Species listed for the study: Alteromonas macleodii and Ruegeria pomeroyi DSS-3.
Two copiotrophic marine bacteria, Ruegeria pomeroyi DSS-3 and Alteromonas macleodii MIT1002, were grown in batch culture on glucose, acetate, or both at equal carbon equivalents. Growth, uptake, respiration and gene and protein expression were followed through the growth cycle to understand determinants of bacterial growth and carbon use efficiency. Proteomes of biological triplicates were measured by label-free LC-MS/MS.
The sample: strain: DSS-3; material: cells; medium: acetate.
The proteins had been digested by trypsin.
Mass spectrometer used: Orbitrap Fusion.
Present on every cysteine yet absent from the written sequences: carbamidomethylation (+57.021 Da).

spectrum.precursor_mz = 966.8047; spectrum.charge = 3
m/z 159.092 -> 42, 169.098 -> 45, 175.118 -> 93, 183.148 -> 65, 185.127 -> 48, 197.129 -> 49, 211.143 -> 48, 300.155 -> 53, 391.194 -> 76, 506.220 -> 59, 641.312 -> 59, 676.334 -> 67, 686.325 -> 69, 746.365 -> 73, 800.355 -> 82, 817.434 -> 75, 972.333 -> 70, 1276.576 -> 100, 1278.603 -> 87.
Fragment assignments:
y1 +R	175.118
y3 +SE	391.194
y4 +D	506.220
y6 +FF	800.355
y10	1276.576
b6	686.325
b13++	676.334
b15-H2O++	746.365
internal-AL	185.127
internal-VEA	300.155
Ranked matches:
* VM(ox)RPGEPPTVEAASALFDTLFFDSER | 0.90
Modified residues: oxidation on M2 | Intensity explained: 57% | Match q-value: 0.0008 | From protein: DNA-directed RNA polymerase subunit beta (rpoB, Q5LMQ5) | Position in protein: 389-414 | Precursor neutral mass: 2897.392 Da | Order not shown by the fragments: V1-E6, P7-A13, S14-L16, F17-L20, S24-E25